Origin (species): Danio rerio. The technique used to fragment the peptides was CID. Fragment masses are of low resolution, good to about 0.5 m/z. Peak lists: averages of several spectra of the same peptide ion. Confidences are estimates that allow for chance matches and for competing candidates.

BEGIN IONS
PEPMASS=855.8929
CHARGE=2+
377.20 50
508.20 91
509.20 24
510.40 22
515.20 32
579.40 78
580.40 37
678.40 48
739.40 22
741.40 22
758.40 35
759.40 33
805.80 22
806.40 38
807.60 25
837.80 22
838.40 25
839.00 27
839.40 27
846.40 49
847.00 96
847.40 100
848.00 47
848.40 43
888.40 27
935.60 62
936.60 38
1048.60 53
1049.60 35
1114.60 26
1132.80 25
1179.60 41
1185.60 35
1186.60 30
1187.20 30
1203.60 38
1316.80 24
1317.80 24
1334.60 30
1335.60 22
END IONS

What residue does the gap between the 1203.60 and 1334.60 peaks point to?
The gap equals 131.00 and corresponds to methionine (M), which has a residue mass of 131.04.

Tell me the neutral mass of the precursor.
Multiplying (m/z − 1.00728) by 2 gives a neutral mass of 1709.771 Da.

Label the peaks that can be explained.
377.20 -> y3 | 508.20 -> y4 | 579.40 -> y5 | 678.40 -> y6 | 806.40 -> y7 | 935.60 -> y8 | 1048.60 -> y9 | 1179.60 -> y10 | 805.80 -> y15²⁺ | 1203.60 -> b12 | 1334.60 -> b13 | 739.40 -> y14-H2O²⁺ | 515.20 -> b6-NH3 | 758.40 -> b8-H2O | 888.40 -> b9-NH3 | 1114.60 -> b11-H2O | 1185.60 -> b12-H2O | 847.00 -> p-H2O²⁺ | 509.20 -> y4+i | 580.40 -> y5+i | 807.60 -> y7+i | 936.60 -> y8+i | 1049.60 -> y9+i | 1335.60 -> b13+i

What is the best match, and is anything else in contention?
TNTGSAMLEQVAMSDR (confident, 99%)

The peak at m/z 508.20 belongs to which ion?
That peak, m/z 508.20, is y4: the last 4 residues (MSDR), charge 1+.

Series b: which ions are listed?
b12 and b13.

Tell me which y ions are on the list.
y3, y4, y5, y6, y7, y8, y9, y10 and y15.